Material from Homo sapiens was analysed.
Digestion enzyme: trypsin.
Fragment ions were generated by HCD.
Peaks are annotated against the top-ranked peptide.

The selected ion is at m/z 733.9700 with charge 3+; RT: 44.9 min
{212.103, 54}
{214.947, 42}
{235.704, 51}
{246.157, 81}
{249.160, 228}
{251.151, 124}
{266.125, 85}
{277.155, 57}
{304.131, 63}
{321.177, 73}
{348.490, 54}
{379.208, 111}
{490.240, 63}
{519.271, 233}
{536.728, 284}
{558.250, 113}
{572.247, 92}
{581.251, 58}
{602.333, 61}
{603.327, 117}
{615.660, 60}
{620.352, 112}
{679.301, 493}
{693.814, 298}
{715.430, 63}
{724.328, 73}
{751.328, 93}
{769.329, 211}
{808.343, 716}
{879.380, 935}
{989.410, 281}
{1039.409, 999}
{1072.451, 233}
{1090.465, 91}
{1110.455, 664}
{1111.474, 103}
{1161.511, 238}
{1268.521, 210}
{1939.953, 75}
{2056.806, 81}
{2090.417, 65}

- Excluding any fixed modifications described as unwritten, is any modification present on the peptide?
  Yes, modified as follows: carbamidomethylation on C4, carbamidomethylation on C11, carbamidomethylation on C14 and carbamidomethylation on C15.

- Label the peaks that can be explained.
  y2 246.157
y4 519.271
y5 679.301
y6 808.343
y7 879.380
y8 1039.409
y9 1110.455
y11 1268.521
b2 251.151
b3 379.208
b6 769.329
b8 989.410
b9 1090.465
b10 1161.511
b10^2 581.251
b6-H2O 751.328
b9-H2O 1072.451
b9-H2O^2 536.728
b10-H2O^2 572.247
int(HQ) 266.125

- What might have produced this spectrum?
  1. LHQC[Carbamidomethyl]ETYGTAC[Carbamidomethyl]AEC[Carbamidomethyl]C[Carbamidomethyl]LAR (very strong)

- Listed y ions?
  y2, y4, y5, y6, y7, y8, y9 and y11.

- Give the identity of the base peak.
  That's y8 at m/z 1039.409, in other words the last 8 residues (CAECCLAR), charge 1+.